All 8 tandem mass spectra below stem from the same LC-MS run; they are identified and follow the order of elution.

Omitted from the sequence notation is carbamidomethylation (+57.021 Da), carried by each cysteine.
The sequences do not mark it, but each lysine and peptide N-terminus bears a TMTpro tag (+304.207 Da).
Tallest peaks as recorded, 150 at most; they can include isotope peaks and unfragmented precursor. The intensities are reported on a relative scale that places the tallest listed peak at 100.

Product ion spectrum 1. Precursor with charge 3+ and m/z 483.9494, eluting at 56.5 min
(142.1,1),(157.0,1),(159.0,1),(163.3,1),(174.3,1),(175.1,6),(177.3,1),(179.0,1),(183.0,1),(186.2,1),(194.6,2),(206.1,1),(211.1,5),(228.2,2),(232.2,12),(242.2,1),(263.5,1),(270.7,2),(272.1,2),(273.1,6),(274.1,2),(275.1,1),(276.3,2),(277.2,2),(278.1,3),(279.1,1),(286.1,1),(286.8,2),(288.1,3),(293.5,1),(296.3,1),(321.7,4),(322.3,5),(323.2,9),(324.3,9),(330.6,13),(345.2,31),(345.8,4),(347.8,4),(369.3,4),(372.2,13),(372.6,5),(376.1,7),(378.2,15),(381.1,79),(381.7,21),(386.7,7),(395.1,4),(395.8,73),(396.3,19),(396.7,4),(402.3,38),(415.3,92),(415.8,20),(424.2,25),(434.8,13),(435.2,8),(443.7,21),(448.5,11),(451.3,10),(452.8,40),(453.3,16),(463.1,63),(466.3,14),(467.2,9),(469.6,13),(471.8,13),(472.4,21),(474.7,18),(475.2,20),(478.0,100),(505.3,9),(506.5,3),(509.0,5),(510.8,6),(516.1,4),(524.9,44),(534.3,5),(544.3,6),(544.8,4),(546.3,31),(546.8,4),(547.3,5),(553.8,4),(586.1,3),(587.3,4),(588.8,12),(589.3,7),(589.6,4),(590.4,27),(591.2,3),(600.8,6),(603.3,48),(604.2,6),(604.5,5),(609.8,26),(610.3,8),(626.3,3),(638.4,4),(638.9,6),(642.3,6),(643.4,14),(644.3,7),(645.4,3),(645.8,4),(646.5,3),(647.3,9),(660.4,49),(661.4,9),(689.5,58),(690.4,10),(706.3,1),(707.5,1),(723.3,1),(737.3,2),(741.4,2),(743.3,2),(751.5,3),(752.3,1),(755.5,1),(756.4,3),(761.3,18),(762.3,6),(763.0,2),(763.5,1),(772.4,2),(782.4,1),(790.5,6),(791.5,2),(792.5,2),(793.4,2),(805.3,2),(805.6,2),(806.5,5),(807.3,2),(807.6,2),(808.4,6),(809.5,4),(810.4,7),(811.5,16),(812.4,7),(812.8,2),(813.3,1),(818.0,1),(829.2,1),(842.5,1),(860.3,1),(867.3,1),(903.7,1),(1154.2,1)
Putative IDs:
* TALVTGGGSGIGR [0.99]
PTMs: only the fixed ones; Elemental formula: C55[13C]7H109N17[15N]2O20; Precursor mass error: -0.6 ppm; Order taken from the database: T1-L3, G8-S9
Annotated peaks:
y1 175.1
y2 232.2
y3 345.2
y4 402.3
y6 546.3
y7 603.3
y8 660.4
y8²⁺ 330.6
y9 761.3
y9²⁺ 381.1
b3 590.4
b4 689.5
b5 790.5
b5²⁺ 395.8
b6²⁺ 424.2
b7²⁺ 452.8
b9²⁺ 524.9
b11²⁺ 609.8
b12²⁺ 638.4
y8-NH3 643.4
y9-H2O²⁺ 372.2
b6-H2O²⁺ 415.3
b7-H2O²⁺ 443.7
p-H2O³⁺ 478.0
y7+i 604.2
y8-NH3+i 644.3
y8+i 661.4
b4+i 690.4
y9+i 762.3
b5+i 791.5

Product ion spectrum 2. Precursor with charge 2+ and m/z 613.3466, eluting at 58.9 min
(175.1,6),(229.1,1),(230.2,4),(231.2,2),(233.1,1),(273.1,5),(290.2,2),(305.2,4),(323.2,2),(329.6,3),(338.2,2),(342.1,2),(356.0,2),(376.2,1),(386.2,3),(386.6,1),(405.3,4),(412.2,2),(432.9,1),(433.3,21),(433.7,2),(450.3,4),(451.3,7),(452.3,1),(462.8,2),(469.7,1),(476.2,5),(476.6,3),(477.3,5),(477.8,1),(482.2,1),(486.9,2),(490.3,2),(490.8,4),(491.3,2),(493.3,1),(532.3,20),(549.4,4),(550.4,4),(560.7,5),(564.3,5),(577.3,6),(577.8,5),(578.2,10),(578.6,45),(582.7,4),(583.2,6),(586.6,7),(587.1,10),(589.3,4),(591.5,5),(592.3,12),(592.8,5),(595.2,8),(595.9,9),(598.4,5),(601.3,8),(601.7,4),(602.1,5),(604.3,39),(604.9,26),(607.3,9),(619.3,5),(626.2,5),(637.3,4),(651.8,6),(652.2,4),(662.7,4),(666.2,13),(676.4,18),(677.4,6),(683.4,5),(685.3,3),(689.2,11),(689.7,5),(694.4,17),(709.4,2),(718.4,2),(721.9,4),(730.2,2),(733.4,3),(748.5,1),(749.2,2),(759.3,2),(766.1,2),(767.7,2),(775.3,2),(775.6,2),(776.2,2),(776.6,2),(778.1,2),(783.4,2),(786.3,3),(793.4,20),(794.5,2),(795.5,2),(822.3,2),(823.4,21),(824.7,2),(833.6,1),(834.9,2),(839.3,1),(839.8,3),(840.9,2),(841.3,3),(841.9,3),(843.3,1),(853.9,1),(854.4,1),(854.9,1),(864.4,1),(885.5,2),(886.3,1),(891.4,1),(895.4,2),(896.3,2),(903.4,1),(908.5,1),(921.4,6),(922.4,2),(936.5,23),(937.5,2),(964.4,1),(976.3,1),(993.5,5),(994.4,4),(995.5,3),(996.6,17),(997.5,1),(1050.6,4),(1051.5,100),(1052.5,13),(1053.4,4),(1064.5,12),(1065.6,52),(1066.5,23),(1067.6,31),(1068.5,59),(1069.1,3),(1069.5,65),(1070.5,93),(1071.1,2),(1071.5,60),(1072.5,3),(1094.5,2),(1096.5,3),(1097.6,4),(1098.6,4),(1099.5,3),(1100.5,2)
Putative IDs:
* QVSGFIDR [0.99]
PTMs: only the fixed ones; Elemental formula: C48[13C]7H89N13[15N]2O16; Precursor mass error: -0.1 ppm; Order taken from the database: none
Annotated peaks:
y1 175.1
y4 550.4
y5 607.3
y6 694.4
y7 793.4
b1 433.3
b2 532.3
b3 619.3
b4 676.4
b5 823.4
b6 936.5
b7 1051.5
y2-NH3 273.1
y3-NH3 386.2
y5-H2O 589.3
b3-H2O 601.3
a1 405.3
a3 591.5
p-H2O²⁺ 604.3
y7+i 794.5
b6+i 937.5
b7+i 1052.5

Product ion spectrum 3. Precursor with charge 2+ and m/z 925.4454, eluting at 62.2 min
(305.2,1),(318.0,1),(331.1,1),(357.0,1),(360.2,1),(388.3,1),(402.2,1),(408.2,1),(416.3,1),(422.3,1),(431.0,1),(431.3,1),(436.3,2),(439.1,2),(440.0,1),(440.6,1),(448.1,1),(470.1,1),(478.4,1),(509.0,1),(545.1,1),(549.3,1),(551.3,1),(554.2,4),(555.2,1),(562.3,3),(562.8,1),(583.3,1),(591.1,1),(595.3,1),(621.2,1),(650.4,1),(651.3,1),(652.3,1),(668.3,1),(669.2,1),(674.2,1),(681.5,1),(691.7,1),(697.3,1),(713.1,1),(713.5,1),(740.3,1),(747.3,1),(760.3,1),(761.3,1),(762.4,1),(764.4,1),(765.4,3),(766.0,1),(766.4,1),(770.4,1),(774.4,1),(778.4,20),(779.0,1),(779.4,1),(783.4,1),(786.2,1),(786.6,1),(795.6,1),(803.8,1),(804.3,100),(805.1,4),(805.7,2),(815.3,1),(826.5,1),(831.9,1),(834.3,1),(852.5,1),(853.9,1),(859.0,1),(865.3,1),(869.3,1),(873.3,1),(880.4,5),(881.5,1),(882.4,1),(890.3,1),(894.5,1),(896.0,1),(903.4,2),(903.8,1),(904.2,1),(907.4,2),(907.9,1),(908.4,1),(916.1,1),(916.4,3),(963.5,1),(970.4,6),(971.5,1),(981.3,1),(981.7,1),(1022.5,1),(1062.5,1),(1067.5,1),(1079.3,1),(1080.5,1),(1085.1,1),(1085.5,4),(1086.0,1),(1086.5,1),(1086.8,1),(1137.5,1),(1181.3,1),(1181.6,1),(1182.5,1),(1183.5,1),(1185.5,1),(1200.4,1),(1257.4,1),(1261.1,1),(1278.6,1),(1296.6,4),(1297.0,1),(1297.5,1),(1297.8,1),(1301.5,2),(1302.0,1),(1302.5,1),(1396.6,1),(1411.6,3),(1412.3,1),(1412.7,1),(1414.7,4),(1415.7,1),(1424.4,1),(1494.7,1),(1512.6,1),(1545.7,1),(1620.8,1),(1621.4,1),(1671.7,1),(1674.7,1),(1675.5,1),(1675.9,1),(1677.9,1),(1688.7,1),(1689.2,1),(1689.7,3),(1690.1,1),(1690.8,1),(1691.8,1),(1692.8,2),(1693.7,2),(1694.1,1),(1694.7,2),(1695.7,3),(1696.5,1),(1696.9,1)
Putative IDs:
* MLTDDTVTDDTYR [0.99]
PTMs: only the fixed ones; Elemental formula: C71[13C]7H125N17[15N]2O30S; Precursor mass error: +1.4 ppm; Order taken from the database: T3-D4, T6-D9, T11-R13
Annotated peaks:
y3 439.1
y4 554.2
y8 970.4
y9 1085.5
y11 1301.5
y12 1414.7
b4 765.4
b5 880.4
b9 1296.6
b10 1411.6
p-H2O²⁺ 916.4
y3+i 440.0
y4+i 555.2
b5+i 881.5
y8+i 971.5
y12+i 1415.7

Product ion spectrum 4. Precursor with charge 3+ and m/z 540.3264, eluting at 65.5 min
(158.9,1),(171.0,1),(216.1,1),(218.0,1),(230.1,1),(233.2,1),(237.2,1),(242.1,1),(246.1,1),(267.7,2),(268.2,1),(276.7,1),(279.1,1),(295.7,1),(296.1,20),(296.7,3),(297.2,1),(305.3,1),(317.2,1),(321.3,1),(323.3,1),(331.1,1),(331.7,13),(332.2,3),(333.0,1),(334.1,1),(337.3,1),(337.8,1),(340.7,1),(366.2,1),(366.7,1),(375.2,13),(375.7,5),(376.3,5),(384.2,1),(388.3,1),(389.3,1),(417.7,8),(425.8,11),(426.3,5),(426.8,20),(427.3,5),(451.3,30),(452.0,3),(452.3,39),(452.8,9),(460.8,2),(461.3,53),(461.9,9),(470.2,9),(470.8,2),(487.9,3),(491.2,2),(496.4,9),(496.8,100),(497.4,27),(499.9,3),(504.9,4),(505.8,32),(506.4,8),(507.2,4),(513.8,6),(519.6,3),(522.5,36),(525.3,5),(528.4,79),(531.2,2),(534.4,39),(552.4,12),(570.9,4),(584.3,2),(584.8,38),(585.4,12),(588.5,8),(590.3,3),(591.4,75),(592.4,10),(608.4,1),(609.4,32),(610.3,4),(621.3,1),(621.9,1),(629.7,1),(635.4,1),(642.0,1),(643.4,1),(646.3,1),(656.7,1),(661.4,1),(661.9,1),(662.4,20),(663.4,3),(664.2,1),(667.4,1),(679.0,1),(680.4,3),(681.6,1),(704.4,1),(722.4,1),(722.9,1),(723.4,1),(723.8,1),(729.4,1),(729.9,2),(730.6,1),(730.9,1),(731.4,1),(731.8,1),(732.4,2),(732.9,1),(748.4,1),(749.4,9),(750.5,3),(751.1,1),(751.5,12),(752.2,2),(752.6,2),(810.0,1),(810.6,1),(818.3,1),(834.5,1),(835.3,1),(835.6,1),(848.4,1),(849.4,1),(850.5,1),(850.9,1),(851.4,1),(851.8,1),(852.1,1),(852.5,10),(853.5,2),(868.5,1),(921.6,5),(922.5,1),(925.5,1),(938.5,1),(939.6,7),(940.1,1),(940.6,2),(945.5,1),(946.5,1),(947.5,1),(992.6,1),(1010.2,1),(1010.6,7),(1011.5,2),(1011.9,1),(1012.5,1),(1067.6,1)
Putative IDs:
* LGIYTSAGTK [0.99]
PTMs: only the fixed ones; Elemental formula: C61[13C]14H125N13[15N]4O21; Precursor mass error: -0.8 ppm; Order taken from the database: L1-I3
Annotated peaks:
y1 451.3
y2 552.4
y3 609.4
y4 680.4
b3 588.5
b4 751.5
b5 852.5
b5²⁺ 426.8
b6 939.6
b6²⁺ 470.2
b7 1010.6
b7²⁺ 505.8
b9²⁺ 584.8
y3-H2O 591.4
y4-H2O 662.4
y5-H2O 749.4
y5-H2O²⁺ 375.2
y6-H2O²⁺ 425.8
b5-H2O²⁺ 417.7
b6-H2O 921.6
b6-H2O²⁺ 461.3
b7-H2O²⁺ 496.8
b8-H2O²⁺ 525.3
y3+i 610.3
y4+i 681.6
y5-H2O+i 750.5
b5+i 853.5
b6-H2O+i 922.5
b7+i 1011.5

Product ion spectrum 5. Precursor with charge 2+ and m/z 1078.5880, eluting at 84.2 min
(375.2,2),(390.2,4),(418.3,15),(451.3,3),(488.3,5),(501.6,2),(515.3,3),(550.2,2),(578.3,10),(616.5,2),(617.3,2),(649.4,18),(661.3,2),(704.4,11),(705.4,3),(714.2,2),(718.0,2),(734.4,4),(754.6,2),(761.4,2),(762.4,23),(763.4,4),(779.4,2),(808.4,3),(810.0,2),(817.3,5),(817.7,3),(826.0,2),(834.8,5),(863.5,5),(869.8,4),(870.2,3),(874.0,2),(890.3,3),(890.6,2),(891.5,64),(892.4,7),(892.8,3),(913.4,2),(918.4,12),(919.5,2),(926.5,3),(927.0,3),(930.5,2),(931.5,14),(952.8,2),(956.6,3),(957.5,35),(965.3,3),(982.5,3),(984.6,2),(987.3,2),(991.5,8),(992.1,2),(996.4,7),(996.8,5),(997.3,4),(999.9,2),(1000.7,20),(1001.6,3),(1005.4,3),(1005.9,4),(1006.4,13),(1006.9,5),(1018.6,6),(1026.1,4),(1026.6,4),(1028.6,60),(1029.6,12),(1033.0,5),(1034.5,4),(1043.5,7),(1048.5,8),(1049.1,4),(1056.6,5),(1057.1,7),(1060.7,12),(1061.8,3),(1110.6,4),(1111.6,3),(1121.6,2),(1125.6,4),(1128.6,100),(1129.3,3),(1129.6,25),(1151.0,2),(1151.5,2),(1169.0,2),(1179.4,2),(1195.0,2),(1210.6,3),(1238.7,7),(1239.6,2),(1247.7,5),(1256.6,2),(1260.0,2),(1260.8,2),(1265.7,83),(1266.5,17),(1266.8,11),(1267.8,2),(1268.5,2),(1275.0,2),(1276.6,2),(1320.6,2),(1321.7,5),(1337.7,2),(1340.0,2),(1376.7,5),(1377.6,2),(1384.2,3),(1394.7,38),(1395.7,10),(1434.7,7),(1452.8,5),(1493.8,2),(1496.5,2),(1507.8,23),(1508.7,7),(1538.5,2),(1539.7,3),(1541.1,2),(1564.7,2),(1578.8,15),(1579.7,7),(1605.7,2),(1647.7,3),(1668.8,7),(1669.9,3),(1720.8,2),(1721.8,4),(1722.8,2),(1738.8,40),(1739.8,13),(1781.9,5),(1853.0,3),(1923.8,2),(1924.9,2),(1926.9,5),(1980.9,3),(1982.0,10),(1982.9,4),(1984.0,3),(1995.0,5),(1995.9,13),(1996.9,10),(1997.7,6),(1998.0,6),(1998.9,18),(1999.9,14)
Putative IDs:
* ICALEHPLTLSELAER [0.99]
PTMs: only the fixed ones; Elemental formula: C88[13C]7H159N23[15N]2O29S; Precursor mass error: -0.8 ppm; Order taken from the database: T9-L10
Annotated peaks:
y3 375.2
y4 488.3
y5 617.3
y6 704.4
y8 918.4
y10 1128.6
y11 1265.7
y12 1394.7
y13 1507.8
y14 1578.8
y15 1738.8
b1 418.3
b2 578.3
b3 649.4
b4 762.4
b5 891.5
b6 1028.6
b7 1125.6
b8 1238.7
b10 1452.8
b12 1668.8
b13 1781.9
b14 1853.0
b15 1982.0
b15²⁺ 991.5
y10-H2O 1110.6
y11-H2O 1247.7
y12-H2O 1376.7
y15-H2O 1720.8
y15-NH3 1721.8
b9-H2O 1321.7
b10-H2O 1434.7
a1 390.2
a4 734.4
a5 863.5
a6 1000.7
a8 1210.6
y6+i 705.4
b4+i 763.4
b5+i 892.4
y8+i 919.5
b6+i 1029.6
b8+i 1239.6
y11+i 1266.5
y12+i 1395.7
y13+i 1508.7
y14+i 1579.7
b12+i 1669.9
y15-NH3+i 1722.8
y15+i 1739.8
b15+i 1982.9

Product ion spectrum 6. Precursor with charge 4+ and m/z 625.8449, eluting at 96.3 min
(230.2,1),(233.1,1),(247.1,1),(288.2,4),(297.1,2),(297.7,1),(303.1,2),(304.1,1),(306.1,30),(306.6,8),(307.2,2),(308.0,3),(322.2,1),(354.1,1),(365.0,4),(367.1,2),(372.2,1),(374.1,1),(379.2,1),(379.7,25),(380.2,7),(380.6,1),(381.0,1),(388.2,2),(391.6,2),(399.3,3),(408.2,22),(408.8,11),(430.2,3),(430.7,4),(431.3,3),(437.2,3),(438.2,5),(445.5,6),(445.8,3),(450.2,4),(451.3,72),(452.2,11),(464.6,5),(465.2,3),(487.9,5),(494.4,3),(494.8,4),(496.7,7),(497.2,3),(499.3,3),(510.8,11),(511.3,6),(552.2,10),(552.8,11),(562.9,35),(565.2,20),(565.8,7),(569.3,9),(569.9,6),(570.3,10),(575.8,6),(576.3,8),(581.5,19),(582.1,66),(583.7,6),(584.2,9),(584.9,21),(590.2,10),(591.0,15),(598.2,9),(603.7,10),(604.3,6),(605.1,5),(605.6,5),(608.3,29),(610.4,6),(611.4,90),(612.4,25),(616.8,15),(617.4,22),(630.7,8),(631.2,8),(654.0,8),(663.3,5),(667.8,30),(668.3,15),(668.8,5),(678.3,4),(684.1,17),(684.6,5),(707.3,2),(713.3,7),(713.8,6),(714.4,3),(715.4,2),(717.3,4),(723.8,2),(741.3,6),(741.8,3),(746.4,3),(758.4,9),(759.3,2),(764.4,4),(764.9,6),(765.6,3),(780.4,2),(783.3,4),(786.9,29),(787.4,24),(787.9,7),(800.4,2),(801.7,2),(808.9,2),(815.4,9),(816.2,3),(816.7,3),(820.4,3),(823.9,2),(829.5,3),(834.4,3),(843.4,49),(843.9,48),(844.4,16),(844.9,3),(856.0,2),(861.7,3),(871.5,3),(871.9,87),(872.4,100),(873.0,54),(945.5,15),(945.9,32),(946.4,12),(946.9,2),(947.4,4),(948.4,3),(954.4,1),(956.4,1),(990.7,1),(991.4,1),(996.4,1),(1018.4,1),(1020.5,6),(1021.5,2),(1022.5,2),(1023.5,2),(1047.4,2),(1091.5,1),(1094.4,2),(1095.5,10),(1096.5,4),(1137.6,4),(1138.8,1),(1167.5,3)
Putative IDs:
* EGRPPAEVLGDFLGFCK [0.90]
PTMs: only the fixed ones; Elemental formula: C101[13C]14H180N24[15N]4O31S; Precursor mass error: +2.5 ppm; Order taken from the database: E1-F12
Annotated peaks:
y1 451.3
y2 611.4
y2²⁺ 306.1
y3 758.4
y3²⁺ 379.7
y4 815.4
y4²⁺ 408.2
b12²⁺ 786.9
b13²⁺ 843.4
b14²⁺ 872.4
b15²⁺ 945.9
y1+i 452.2
y2+i 612.4
y3+i 759.3
y4+i 816.2

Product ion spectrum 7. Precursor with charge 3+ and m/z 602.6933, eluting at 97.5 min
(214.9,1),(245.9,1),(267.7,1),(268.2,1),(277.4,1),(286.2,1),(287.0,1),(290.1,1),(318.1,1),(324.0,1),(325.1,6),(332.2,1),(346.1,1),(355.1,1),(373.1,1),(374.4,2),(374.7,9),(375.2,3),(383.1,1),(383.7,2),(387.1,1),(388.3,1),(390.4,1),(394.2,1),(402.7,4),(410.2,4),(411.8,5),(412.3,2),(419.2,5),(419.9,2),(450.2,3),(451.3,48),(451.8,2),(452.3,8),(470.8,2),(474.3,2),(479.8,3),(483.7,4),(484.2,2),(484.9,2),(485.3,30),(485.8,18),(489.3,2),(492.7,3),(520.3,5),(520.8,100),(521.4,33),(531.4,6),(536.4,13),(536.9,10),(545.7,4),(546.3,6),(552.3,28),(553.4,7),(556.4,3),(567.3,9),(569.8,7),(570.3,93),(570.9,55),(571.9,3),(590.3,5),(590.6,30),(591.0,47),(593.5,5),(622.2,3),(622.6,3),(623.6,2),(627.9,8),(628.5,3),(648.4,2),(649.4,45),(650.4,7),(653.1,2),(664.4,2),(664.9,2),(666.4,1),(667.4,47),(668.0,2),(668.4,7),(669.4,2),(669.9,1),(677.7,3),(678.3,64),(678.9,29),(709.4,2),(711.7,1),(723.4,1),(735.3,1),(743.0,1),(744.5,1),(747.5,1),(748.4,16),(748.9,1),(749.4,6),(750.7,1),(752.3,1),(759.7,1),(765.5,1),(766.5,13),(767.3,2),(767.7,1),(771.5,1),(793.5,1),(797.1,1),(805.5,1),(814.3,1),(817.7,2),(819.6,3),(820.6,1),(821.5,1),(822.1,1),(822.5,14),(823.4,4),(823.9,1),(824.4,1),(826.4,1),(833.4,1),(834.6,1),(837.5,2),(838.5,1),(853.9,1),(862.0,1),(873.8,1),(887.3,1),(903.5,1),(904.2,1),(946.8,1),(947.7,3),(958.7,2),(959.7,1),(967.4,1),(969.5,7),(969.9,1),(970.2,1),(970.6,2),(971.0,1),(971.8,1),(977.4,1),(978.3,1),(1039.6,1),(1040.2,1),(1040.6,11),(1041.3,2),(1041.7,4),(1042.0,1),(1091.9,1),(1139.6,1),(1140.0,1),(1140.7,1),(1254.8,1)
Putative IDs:
* FGISLFAVDTK [0.99]
PTMs: only the fixed ones; Elemental formula: C73[13C]14H138N14[15N]4O22; Precursor mass error: -0.2 ppm; Order taken from the database: F1-G2
Annotated peaks:
y1 451.3
y2 552.3
y3 667.4
y4 766.5
y4²⁺ 383.7
y5²⁺ 419.2
y6²⁺ 492.7
y9²⁺ 649.4
b3 622.2
b4 709.4
b5 822.5
b5²⁺ 411.8
b6 969.5
b6²⁺ 485.3
b7 1040.6
b7²⁺ 520.8
b8²⁺ 570.3
b9²⁺ 627.9
y4-H2O 748.4
b5-H2O²⁺ 402.7
b10²⁺ or y10²⁺ 678.3
y2+i 553.4
y4+i 767.3
b5+i 823.4

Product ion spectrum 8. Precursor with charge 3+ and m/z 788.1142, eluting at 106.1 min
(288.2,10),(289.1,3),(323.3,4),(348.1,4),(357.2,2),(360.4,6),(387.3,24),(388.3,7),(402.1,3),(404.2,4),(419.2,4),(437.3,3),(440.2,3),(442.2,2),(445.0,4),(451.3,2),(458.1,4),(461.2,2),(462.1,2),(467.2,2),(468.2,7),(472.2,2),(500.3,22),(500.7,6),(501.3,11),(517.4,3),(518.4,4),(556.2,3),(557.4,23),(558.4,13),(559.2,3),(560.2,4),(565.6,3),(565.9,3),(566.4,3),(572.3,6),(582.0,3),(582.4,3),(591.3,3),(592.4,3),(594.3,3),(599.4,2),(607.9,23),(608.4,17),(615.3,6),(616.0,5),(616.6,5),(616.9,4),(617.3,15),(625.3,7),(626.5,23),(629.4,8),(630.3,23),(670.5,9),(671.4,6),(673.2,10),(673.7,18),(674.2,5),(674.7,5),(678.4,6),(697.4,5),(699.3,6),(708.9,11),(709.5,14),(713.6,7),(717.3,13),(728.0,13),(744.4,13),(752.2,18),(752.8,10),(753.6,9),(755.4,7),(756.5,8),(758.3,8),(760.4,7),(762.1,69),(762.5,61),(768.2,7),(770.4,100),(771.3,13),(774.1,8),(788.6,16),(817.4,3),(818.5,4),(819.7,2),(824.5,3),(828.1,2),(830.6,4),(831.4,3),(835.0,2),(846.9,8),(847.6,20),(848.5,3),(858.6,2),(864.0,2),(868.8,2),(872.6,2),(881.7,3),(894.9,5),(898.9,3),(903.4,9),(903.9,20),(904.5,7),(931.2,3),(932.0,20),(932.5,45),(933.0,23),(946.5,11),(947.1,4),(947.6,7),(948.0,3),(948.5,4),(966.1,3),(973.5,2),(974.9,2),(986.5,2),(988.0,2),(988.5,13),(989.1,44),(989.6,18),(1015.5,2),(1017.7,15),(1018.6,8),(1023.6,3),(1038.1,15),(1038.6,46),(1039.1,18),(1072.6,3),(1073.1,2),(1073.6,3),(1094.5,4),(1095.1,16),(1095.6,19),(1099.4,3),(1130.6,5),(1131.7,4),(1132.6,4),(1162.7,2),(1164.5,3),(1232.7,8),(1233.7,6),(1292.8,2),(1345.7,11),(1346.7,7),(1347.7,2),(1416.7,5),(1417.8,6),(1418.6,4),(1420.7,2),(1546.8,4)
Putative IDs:
* VLVVDDDTALAEM[+15.9949]LGIVLR [0.90]
PTMs: oxidation on M13; Elemental formula: C98[13C]7H181N23[15N]2O33S; Precursor mass error: +2.4 ppm; Order taken from the database: V3-D5, D7-A9
Annotated peaks:
y2 288.2
y3 387.3
y4 500.3
y5 557.4
y6 670.5
y7 817.4
y8 946.5
y9 1017.7
y10 1130.6
y13 1417.8
y13²⁺ 709.5
b1 404.2
b2 517.4
b5 830.6
b9 1232.7
b9²⁺ 617.3
b10 1345.7
b10²⁺ 673.7
b11 1416.7
b11²⁺ 708.9
b13²⁺ 846.9
b14²⁺ 903.9
b15²⁺ 932.5
b16²⁺ 988.5
b17²⁺ 1038.1
b18²⁺ 1095.1
b9-H2O²⁺ 607.9
y3+i 388.3
b5+i 831.4
y9+i 1018.6
y10+i 1131.7
b9+i 1233.7
b10+i 1346.7
y13+i 1418.6

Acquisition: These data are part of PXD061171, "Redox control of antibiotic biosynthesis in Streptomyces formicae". Biological source: Streptomyces formicae. Recorded for this sample: material: whole-cell biomass; medium: SFM agar; time: 5 days growth. Digestion of the proteins employed trypsin. Instrument: Orbitrap Eclipse; fragmentation: CID. MS2 resolution: low (0.5 m/z tolerance).